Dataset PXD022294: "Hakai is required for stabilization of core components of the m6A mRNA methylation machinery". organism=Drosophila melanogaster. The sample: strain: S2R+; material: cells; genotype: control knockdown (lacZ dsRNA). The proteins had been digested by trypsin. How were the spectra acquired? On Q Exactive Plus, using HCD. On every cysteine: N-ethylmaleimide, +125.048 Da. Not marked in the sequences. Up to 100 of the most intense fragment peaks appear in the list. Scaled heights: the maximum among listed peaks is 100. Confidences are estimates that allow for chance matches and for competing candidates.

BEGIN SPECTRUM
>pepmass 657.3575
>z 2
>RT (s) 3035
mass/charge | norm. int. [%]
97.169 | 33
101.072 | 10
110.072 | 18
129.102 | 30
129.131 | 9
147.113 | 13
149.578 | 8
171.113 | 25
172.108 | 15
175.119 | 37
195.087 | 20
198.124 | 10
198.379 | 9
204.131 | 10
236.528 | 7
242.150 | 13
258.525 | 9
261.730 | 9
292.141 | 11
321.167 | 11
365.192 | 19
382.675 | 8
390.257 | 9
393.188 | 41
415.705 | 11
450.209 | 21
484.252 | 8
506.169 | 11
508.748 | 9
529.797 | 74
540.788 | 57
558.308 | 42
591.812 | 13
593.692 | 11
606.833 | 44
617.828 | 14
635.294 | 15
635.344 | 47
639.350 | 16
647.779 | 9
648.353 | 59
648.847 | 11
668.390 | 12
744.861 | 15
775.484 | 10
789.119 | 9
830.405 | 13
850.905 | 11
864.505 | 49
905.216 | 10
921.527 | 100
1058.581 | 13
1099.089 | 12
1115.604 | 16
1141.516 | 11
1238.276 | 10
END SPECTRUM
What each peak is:
175.119 → y1+ +R
668.390 → y6+
864.505 → y8+ +PV
921.527 → y9+ +G
1058.581 → y10+ +H
529.797 → y10++
1115.604 → y11+ +G
558.308 → y11++
606.833 → y12++ +P
393.188 → b4+
450.209 → b5+ +G
365.192 → b8-H2O++
171.113 → a2+
648.353 → prec-H2O++
648.847 → prec-NH3++
195.087 → int GH
292.141 → int PGH
110.072 → imm H
Peptide candidates:
1) TPGHGPVTAALHR | secure, 99%
Mods: none
Calculated mass: 1312.7000 Da
Precursor mass error: +0.3 ppm
Intensity explained: 53%
Backbone bonds with an ion: 7 of 12
Observed mass: 1312.700 Da
Stretches of unproven order: P6-V7, T8-H12